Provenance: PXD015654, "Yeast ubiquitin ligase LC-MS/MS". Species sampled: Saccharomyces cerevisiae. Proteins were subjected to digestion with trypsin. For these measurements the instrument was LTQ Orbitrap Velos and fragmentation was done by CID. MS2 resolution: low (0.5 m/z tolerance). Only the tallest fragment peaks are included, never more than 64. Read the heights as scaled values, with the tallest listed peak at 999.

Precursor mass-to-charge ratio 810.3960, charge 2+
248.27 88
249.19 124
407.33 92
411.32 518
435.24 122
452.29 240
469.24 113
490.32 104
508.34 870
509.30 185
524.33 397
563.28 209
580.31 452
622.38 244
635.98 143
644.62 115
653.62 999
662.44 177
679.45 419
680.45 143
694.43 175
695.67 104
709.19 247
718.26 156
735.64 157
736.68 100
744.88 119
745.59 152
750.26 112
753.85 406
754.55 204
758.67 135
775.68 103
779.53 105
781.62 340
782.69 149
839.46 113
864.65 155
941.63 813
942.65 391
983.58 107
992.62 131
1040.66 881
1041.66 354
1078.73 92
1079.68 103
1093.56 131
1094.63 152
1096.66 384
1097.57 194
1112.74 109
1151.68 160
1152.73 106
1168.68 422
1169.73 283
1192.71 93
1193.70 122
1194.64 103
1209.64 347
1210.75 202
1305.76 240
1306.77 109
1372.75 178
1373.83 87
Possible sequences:
* NAEHQVC[Carbamidomethyl]SGILYTK (0.99)
Calculated mass: 1618.7773 Da
Mass error: +0.1 ppm
Matched intensity: 68%
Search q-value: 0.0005
Residues the ladder does not order: A2-E3, T13-K14
Peaks accounted for:
y2: 248.27
y3: 411.32
b4-NH3: 435.24
b4: 452.29
y4: 524.33
b5-NH3: 563.28
b5: 580.31
y11(2+): 653.62
b6-NH3: 662.44
b6: 679.45
b6+i: 680.45
y6: 694.43
y13(2+): 753.85
y7: 781.62
y7+i: 782.69
b7: 839.46
y8: 941.63
y8+i: 942.65
b9: 983.58
y9: 1040.66
y9+i: 1041.66
b10: 1096.66
b10+i: 1097.57
y10-NH3: 1151.68
y10-NH3+i: 1152.73
y10: 1168.68
y10+i: 1169.73
b11-NH3: 1192.71
b11: 1209.64
b11+i: 1210.75
y11: 1305.76
y11+i: 1306.77
b12: 1372.75
b12+i: 1373.83